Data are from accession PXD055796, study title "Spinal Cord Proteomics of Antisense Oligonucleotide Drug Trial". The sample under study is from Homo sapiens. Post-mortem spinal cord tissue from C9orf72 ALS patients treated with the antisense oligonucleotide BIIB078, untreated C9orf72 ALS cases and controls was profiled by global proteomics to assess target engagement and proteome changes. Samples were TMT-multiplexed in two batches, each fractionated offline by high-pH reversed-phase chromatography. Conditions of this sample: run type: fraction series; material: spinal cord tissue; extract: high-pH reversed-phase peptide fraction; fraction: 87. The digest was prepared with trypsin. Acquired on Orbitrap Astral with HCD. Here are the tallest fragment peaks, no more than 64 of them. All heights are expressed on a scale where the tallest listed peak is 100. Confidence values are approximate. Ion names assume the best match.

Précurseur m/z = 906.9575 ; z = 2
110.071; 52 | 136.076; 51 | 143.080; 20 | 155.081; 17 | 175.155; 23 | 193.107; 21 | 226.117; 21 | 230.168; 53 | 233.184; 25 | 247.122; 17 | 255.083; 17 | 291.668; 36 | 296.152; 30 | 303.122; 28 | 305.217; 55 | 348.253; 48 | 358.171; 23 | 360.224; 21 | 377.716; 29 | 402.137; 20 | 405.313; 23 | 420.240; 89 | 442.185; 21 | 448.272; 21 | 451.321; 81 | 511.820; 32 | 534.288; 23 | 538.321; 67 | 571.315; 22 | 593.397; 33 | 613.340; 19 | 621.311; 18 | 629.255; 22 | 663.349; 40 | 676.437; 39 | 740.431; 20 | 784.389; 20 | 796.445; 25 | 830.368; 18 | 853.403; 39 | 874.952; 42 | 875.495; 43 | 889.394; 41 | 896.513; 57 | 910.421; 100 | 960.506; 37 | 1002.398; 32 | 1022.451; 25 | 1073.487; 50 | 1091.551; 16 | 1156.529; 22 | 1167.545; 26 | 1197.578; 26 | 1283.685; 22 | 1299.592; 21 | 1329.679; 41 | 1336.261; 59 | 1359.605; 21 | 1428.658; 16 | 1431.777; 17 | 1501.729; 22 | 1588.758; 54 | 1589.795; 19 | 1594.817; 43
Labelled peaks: {"451.32": "y1", "593.40": "y3", "740.43": "y4", "960.51": "y6", "1091.55": "y7", "420.24": "b1", "534.29": "b2", "621.31": "b3", "853.40": "b5", "910.42": "b6", "1073.49": "b7", "896.51": "y6-64", "1329.68": "y10-64", "1156.53": "b8-64", "874.95": "parent-64^2", "136.08": "imm. Y"}
Candidate: [TMTpro]-DNSTMGYM[Oxidation]AAK[TMTpro], confident
PTMs: a TMTpro tag on the N-terminus, oxidation on M8 and a TMTpro tag on K11
Elemental formula: C64[13C]14H127N15[15N]4O25S2
Calculated mass: 1811.9043 Da
Share of listed intensity explained: 34%
Bonds covered: 9 of 10
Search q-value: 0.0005
Measured neutral mass: 1811.900 Da
Order not shown by the fragments: none